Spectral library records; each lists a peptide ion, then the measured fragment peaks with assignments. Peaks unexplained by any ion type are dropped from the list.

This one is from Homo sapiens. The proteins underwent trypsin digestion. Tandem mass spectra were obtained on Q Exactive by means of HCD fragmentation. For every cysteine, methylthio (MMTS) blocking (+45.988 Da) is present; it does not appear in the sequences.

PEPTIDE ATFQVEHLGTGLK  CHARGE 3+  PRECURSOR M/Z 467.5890
m=101.072 i=0.10 = Imm-Q | m=102.056 i=0.05 = Imm-E
m=110.072 i=0.14 = Imm-H | m=120.081 i=1.00 = Imm-F
m=129.103 i=0.22 = y1-H2O | m=130.087 i=0.13 = y1-NH3
m=131.082 i=0.08 = int(GT-CO) | m=145.097 i=0.32 = a2
m=147.113 i=0.22 = y1 | m=155.081 i=0.05 = b2-H2O
m=159.077 i=0.08 = int(GT) | m=159.113 i=0.11 = y3++
m=173.093 i=0.20 = b2 | m=221.129 i=0.18 = int(TF-CO)
m=231.114 i=0.06 = int(TF-H2O) | m=249.124 i=0.05 = int(TF)
m=276.135 i=0.22 = int(FQ) | m=363.219 i=0.09 = y7++
m=475.288 i=0.12 = y5 | m=477.275 i=0.11 = y9++
m=532.300 i=0.16 = y10-H2O++ | m=532.794 i=0.28 = y10-NH3++
m=541.307 i=0.07 = y10++ | m=588.374 i=0.09 = y6
m=614.839 i=0.17 = y11++ | m=618.820 i=0.06 = b12-H2O++
m=676.333 i=0.13 = b6 | m=725.432 i=0.11 = y7
m=854.475 i=0.13 = y8 | m=953.541 i=0.17 = y9
Assignment confidence: almost certain

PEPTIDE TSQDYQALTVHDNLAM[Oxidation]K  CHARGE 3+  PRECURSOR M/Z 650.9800
m=136.076 i=0.85 = Imm-Y | m=147.113 i=0.35 = y1
m=161.092 i=1.00 = a2 | m=189.087 i=0.61 = b2
m=294.149 i=0.33 = y2 | m=299.136 i=0.21 = b3-H2O
m=331.125 i=0.18 = int(SQD) | m=365.185 i=0.21 = y3
m=407.156 i=0.37 = int(QDY) | m=422.703 i=0.29 = y7++
m=432.171 i=0.17 = b4 | m=478.194 i=0.22 = int(DYQA)
m=522.761 i=0.28 = y9++ | m=579.302 i=0.20 = y10++
m=582.822 i=0.18 = y11-CH4SO++ | m=592.316 i=0.17 = y5
m=614.822 i=0.43 = y11++ | m=643.344 i=0.18 = y6-CH4SO
m=670.342 i=0.26 = y12-NH3++ | m=678.852 i=0.21 = y12++
m=707.341 i=0.31 = y6 | m=760.382 i=0.37 = y13++
m=780.401 i=0.29 = y7-CH4SO | m=785.899 i=0.25 = y14-CH4SO++
m=817.896 i=0.46 = y14++ | m=844.397 i=0.60 = y7
m=879.470 i=0.17 = y8-CH4SO | m=980.518 i=0.31 = y9-CH4SO
m=1044.514 i=0.46 = y9 | m=1157.595 i=0.23 = y10
m=1228.634 i=0.23 = y11
Assignment confidence: almost certain

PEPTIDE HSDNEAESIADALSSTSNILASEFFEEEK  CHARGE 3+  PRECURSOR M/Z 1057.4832
m=225.098 i=0.07 = b2 | m=258.107 i=0.11 = int(ADA)
m=258.143 i=0.09 = y2-H2O | m=276.155 i=0.14 = y2
m=277.118 i=0.05 = int(EF) | m=300.155 i=0.07 = int(IAD)
m=371.192 i=0.06 = int(IADA) | m=387.187 i=0.30 = y3-H2O
m=405.197 i=0.17 = y3 | m=426.659 i=0.14 = b8-H2O++
m=435.665 i=0.06 = b8++ | m=483.201 i=0.30 = b9-H2O++
m=492.206 i=0.18 = b9++ | m=516.229 i=0.10 = y4-H2O
m=527.725 i=0.17 = b10++ | m=534.240 i=0.26 = y4
m=583.209 i=0.15 = b5 | m=585.238 i=0.18 = b11++
m=611.753 i=0.05 = b12-H2O++ | m=620.757 i=0.36 = b12++
m=654.246 i=0.18 = b6 | m=677.298 i=0.15 = b13++
m=681.308 i=0.29 = y5 | m=711.808 i=0.06 = b14-H2O++
m=720.815 i=0.15 = b14++ | m=783.288 i=0.43 = b7
m=828.376 i=0.36 = y6 | m=849.365 i=0.05 = b17-H2O++
m=852.310 i=0.22 = b8-H2O | m=870.320 i=0.27 = b8
m=955.412 i=0.05 = a9 | m=957.419 i=0.23 = y7
m=962.929 i=0.07 = b19-H2O++ | m=965.394 i=0.24 = b9-H2O
m=971.934 i=0.27 = b19++ | m=983.404 i=0.40 = b9
m=1044.450 i=0.72 = y8 | m=1054.444 i=0.26 = b10
m=1097.477 i=0.07 = y9-H2O | m=1115.488 i=0.85 = y9
m=1169.469 i=0.31 = b11 | m=1210.561 i=0.06 = y10-H2O
m=1222.498 i=0.06 = b12-H2O | m=1228.572 i=1.00 = y10
m=1240.506 i=0.57 = b12 | m=1335.583 i=0.05 = b13-H2O
m=1341.656 i=0.15 = y11 | m=1353.591 i=0.49 = b13
m=1422.615 i=0.09 = b14-H2O | m=1440.623 i=0.17 = b14
m=1455.699 i=0.18 = y12 | m=1527.662 i=0.06 = b15
m=1542.730 i=0.21 = y13 | m=1643.776 i=0.09 = y14
m=1730.810 i=0.09 = y15 | m=1817.844 i=0.13 = y16
Assignment confidence: almost certain

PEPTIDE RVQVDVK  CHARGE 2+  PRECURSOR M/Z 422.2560
m=72.082 i=0.54 = Imm-V | m=84.046 i=0.02 = Imm-Q-NH3
m=84.082 i=0.22 = Imm-K-NH3 | m=88.040 i=0.04 = Imm-D
m=101.072 i=0.02 = Imm-Q | m=101.108 i=0.03 = Imm-K
m=129.103 i=0.56 = y1-H2O | m=130.087 i=0.22 = y1-NH3
m=147.113 i=0.58 = y1 | m=215.104 i=0.02 = int(VD)
m=228.135 i=0.02 = int(VQ) | m=228.171 i=0.09 = y2-H2O
m=229.155 i=0.01 = y2-NH3 | m=246.181 i=0.87 = y2
m=299.671 i=0.01 = b5++ | m=384.236 i=0.05 = b3
m=413.248 i=0.01 = precursor-H2O++ | m=413.747 i=0.01 = precursor-NH3++
m=455.310 i=0.03 = a4 | m=483.305 i=0.03 = b4
m=581.306 i=0.07 = b5-NH3 | m=598.331 i=1.00 = b5
m=697.401 i=0.12 = b6
Assignment confidence: highly likely

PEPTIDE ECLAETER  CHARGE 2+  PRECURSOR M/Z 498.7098
m=74.061 i=0.05 = Imm-T | m=84.045 i=0.07 = Imm-E-H2O
m=86.097 i=1.00 = Imm-L/I | m=102.056 i=0.09 = a1
m=157.134 i=0.04 = int(LA-CO) | m=175.119 i=0.11 = y1
m=185.129 i=0.03 = int(LA) | m=201.087 i=0.04 = int(AE)
m=251.052 i=0.09 = a2 | m=261.036 i=0.03 = b2-H2O
m=279.047 i=0.09 = b2 | m=304.162 i=0.03 = y2
m=374.120 i=0.10 = b3-H2O | m=405.211 i=0.16 = y3
m=516.242 i=0.04 = y4-H2O | m=534.252 i=0.18 = y4
m=605.289 i=0.29 = y5 | m=718.372 i=0.10 = y6
Assignment confidence: almost certain